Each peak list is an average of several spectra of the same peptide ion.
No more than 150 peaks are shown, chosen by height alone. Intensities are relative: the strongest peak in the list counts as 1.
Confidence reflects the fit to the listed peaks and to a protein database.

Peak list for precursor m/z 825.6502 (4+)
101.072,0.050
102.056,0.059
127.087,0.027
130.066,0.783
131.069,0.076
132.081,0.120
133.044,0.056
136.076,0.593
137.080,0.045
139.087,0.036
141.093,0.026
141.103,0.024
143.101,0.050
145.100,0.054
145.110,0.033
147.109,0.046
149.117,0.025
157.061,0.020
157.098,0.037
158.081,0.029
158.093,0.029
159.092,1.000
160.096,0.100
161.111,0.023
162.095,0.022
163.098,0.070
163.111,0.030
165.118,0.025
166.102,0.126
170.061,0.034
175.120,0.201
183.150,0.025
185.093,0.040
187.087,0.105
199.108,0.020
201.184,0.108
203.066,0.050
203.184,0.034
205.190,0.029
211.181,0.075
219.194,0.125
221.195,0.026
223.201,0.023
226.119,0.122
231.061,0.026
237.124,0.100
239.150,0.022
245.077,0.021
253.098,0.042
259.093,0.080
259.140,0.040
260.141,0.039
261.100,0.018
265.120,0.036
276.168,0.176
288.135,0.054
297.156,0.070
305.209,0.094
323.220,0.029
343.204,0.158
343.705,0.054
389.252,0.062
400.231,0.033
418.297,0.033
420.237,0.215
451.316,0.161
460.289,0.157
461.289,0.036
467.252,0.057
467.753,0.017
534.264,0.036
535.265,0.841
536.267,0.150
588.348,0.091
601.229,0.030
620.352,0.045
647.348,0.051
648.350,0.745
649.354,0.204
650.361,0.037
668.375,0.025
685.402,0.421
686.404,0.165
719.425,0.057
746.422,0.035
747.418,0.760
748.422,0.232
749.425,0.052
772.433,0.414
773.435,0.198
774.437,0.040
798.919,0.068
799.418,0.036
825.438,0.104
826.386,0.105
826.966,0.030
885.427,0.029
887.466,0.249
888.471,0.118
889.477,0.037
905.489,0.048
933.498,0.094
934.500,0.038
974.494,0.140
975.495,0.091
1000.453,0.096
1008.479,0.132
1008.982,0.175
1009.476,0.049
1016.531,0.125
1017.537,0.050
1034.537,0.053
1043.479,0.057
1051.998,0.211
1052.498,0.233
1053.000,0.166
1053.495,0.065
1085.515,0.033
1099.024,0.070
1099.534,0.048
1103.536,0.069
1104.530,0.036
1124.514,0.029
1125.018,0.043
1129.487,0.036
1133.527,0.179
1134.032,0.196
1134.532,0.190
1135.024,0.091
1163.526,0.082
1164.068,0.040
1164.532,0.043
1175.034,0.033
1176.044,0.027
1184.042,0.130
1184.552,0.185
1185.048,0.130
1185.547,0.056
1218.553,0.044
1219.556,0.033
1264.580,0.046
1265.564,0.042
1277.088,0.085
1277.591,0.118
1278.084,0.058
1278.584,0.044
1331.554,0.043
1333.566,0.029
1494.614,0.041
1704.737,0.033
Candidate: [+304.2054]-DDIVWTYSGVRPLC[+57.0215]DDESDSPQAITR, firm, 99%
Modifications: an iTRAQ 8-plex tag on the N-terminus and carbamidomethylation on C14 | Elemental formula: C134[13C]7H219N38[15N]O50S | Calculated mass: 3298.5719 Da | Share of listed intensity explained: 77% | Backbone bonds with an ion: 20 of 25 | Organism: Escherichia coli | Order not fixed by the main ion series: G9-R11, P12-D15
Fragment annotation: imm Q 101.072, imm E 102.056, imm C(cam) 133.044, imm Y 136.076, imm Y 13C 137.080, GV internal 157.098, y1-NH3+ 158.093, imm W 159.092, imm W 13C 160.096, y1+ 175.120, SP internal 185.093, SD internal 203.066, PQ internal 226.119, DD internal 231.061, TY-CO internal 237.124, DE internal 245.077, y2-NH3+ 259.140, WT-CO internal 260.141, TY internal 265.120, y2+ 276.168, WT internal 288.135, PQA internal 297.156, tag ion 305.209, y6++ 343.204, y6++ 13C 343.705, y3+ 389.252, SGVR internal 400.231, b1+ 420.237, y4+ 460.289, y4+ 13C 461.289, b2+ 535.265, b2+ 13C 536.267, y5+ 588.348, PLC[+57.0215]DD internal 601.229, a3+ 620.352, b3+ 648.350, b3+ 13C 649.354, b3+ 13C2 650.361, y6-NH3+ 668.375, y6+ 685.402, y6+ 13C 686.404, a4+ 719.425, b4+ 747.418, b4+ 13C 748.422, b4+ 13C2 749.425, y7+ 772.433, y7+ 13C 773.435, y7+ 13C2 774.437, b11++ 798.919, b11++ 13C 799.418, y8+ 887.466, y8+ 13C 888.471, y8+ 13C2 889.477, b5+ 933.498, b5+ 13C 934.500, y9+ 974.494, y9+ 13C 975.495, y18++ 1008.479, y18++ 13C 1008.982, y18++ 13C2 1009.476, b6-H2O+ 1016.531, b6-H2O+ 13C 1017.537, b6+ 1034.537, y19-NH3++ 1043.479, y19++ 1051.998, y19++ 13C 1052.498, y19++ 13C2 1053.000, y19++ 13C3 1053.495, y10-H2O+ 1085.515, b16++ 1099.024, b16++ 13C 1099.534, y10+ 1103.536, y10+ 13C 1104.530, y20-H2O++ 1124.514, y20-H2O++ 13C 1125.018, y20++ 1133.527, y20++ 13C 1134.032, y20++ 13C2 1134.532, y20++ 13C3 1135.024, y21-H2O++ 1175.034, y21++ 1184.042, y21++ 13C 1184.552, y21++ 13C2 1185.048, y21++ 13C3 1185.547, y11+ 1218.553, y11+ 13C 1219.556, b19++ 1264.580, y22++ 1277.088, y22++ 13C 1277.591, y22++ 13C2 1278.084, y22++ 13C3 1278.584

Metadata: The material is from Escherichia coli. Acquired with HCD fragmentation.